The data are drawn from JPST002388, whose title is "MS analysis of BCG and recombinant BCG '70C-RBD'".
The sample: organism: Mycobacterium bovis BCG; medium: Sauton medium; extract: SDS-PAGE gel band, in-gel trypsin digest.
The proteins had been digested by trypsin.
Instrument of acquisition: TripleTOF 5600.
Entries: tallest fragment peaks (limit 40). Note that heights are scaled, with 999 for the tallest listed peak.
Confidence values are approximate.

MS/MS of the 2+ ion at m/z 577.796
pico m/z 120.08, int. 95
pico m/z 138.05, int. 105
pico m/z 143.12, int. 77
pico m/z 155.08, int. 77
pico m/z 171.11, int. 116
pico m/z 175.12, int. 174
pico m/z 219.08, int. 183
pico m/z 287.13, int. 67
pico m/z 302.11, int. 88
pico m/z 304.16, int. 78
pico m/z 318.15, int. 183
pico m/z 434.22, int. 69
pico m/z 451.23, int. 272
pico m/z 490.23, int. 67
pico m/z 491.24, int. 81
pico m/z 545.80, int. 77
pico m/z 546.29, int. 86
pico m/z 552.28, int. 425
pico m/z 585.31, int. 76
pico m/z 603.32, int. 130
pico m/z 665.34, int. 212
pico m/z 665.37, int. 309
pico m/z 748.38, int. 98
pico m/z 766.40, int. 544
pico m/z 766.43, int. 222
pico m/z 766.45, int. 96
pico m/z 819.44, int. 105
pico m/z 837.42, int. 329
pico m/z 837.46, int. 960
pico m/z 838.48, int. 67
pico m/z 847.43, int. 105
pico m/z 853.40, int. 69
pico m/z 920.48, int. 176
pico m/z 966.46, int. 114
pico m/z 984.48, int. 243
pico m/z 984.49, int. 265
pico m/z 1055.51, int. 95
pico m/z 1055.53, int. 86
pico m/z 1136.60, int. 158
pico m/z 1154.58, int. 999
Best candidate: VAM(ox)ATLTFER (0.99)
Modified residues: oxidation on M3
Intensity explained: 74%
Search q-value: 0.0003
Precursor neutral mass: 1153.577 Da
Annotation:
* 120.08 = imm F
* 143.12 = a2
* 171.11 = b2
* 175.12 = y1
* 219.08 = int AM(ox)
* 287.13 = y2-NH3
* 304.16 = y2
* 318.15 = b3
* 451.23 = y3
* 490.23 = b5
* 491.24 = int LTFE
* 545.80 = p-CH4SO^2
* 552.28 = y4
* 585.31 = b6-H2O
* 603.32 = b6
* 665.37 = y5
* 748.38 = y6-H2O
* 766.40 = y6
* 819.44 = y7-H2O
* 837.46 = y7
* 920.48 = y8-CH4SO
* 966.46 = y8-H2O
* 984.48 = y8
* 1055.51 = y9
* 1154.58 = p